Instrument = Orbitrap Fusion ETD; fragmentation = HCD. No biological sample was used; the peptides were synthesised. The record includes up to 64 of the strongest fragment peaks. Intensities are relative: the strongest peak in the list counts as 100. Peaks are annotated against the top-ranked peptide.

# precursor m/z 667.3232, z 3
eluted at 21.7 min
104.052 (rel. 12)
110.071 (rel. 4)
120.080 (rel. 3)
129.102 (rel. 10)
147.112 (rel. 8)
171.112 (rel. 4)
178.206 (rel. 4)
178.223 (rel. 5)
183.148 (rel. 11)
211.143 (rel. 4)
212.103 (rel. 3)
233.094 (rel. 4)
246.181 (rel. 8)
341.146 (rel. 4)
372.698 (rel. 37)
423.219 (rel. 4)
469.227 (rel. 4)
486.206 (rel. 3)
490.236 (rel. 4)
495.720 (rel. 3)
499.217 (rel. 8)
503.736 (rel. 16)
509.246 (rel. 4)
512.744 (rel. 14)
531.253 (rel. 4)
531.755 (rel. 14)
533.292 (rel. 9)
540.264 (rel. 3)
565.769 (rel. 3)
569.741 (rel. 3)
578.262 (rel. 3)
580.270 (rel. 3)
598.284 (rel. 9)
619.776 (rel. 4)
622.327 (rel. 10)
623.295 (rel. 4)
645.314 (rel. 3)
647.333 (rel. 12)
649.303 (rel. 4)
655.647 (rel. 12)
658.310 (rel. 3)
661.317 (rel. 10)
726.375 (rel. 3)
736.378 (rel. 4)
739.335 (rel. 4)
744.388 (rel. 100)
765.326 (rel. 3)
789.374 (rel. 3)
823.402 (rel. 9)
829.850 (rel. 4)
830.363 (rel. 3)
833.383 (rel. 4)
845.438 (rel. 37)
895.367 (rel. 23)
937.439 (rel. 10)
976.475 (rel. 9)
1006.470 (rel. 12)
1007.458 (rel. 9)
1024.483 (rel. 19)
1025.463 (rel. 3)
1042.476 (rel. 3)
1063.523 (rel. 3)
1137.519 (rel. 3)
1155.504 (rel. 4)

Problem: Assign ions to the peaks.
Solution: 147.112 [y1], 246.181 [y2], 533.292 [y5], 647.333 [y6], 744.388 [y7], 372.698 [y7^2], 845.438 [y8], 423.219 [y8^2], 976.475 [y9], 1063.523 [y10], 171.112 [b2], 509.246 [b5], 622.327 [b6], 736.378 [b7], 823.402 [b8], 937.439 [b9], 469.227 [b9^2], 1024.483 [b10], 512.744 [b10^2], 1155.504 [b11], 578.262 [b11^2], 129.102 [y1-18], 726.375 [y7-18], 580.270 [y11-18^2], 1006.470 [b10-18], 1007.458 [b10-17], 503.736 [b10-18^2], 1137.519 [b11-18], 569.741 [b11-17^2], 619.776 [b12-18^2], 661.317 [precursor-18^3], 212.103 [int PN], 233.094 [int MT], 499.217 [int PNGTE], 598.284 [int PNGTEV], 104.052 [imm. M], 110.071 [imm. H]

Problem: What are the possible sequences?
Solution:
#1 LGNSHINSNSMTPNGTEVK (99%)

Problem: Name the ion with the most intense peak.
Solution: m/z 744.388 = y7; the last 7 residues (PNGTEVK), charge 1+.

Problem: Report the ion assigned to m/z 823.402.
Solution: Ion: b8. m/z: 823.402. Corresponds to the first 8 residues (LGNSHINS), charge 1+.